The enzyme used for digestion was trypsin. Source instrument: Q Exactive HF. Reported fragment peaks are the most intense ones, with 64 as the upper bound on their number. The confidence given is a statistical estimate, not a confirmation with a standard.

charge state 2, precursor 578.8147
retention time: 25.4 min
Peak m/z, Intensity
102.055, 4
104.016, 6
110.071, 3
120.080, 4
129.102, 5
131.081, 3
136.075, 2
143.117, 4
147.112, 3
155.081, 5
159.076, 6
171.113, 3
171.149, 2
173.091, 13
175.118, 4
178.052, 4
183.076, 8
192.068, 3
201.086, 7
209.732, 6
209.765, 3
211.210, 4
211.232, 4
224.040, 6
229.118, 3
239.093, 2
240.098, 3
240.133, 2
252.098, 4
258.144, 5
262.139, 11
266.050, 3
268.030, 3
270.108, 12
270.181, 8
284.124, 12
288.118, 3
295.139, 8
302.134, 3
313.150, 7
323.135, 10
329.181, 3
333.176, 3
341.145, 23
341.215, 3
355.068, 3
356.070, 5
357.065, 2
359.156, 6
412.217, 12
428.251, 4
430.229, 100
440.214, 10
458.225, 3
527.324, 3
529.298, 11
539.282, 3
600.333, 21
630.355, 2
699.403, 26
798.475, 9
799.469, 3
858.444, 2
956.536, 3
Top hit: EASAVVAVPADK
Posterior probability: 0.99
Modifications: none; Elemental formula: C50H85N13O18; Cleavages seen: 10 of 11; Measured neutral mass: 1155.615 Da
Peak labels: {"102.055": "a1+", "129.102": "y1-H2O+", "131.081": "internal-AS-CO", "143.117": "internal-AV-CO", "147.112": "y1+", "159.076": "internal-AS", "171.113": "internal-AV", "173.091": "a2+", "183.076": "b2-H2O+", "201.086": "b2+", "240.133": "internal-SAV-H2O", "258.144": "internal-SAV", "262.139": "y2+", "270.108": "b3-H2O+", "270.181": "internal-AVV", "284.124": "internal-PAD", "288.118": "b3+", "329.181": "internal-ASAV", "333.176": "y3+", "341.145": "b4-H2O+", "341.215": "internal-AVVA", "359.156": "b4+", "412.217": "y4-H2O+", "430.229": "y4+", "440.214": "b5-H2O+", "458.225": "b5+", "529.298": "y5+", "539.282": "b6-H2O+", "600.333": "y6+", "699.403": "y7+", "798.475": "y8+", "956.536": "y10+"}